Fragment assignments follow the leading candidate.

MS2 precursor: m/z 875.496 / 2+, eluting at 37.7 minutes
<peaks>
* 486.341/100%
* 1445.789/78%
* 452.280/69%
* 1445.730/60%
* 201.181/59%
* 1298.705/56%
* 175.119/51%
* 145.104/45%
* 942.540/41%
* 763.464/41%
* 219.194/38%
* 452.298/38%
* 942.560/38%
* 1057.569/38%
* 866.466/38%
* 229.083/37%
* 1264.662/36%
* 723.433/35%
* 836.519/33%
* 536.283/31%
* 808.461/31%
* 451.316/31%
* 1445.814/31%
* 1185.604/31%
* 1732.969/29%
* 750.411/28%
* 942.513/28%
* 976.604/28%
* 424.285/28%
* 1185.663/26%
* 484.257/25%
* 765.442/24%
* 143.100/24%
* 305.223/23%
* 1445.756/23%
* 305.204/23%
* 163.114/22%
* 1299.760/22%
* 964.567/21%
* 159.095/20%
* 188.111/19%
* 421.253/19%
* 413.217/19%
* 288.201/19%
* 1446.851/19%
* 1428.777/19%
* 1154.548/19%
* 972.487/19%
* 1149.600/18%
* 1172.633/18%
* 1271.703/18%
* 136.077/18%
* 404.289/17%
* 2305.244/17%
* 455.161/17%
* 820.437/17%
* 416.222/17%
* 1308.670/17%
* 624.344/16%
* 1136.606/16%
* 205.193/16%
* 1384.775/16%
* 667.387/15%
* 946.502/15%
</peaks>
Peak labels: 175.119: y(1) | 486.341: y(4) | 942.540: y(8) | 1057.569: y(9) | 1185.604: y(10) | 1298.705: y(11) | 452.280: b(1) | 808.461: b(4) | 1149.600: b(7) | 1264.662: b(8) | 424.285: a(1)
Best hit: [+304.2054]-FLQDNNLDLVVR, 99%
Bond coverage: 7 of 11

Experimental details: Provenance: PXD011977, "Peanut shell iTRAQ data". Taxonomy: Arachis hypogaea. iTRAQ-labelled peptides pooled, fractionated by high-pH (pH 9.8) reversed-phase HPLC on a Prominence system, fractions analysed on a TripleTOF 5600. Recorded for this sample: run type: fraction series; material: shell; extract: high-pH reversed-phase peptide fraction; itraq channels: mixed treatment conditions. Peptides were produced with trypsin as the protease. Run on TripleTOF 5600.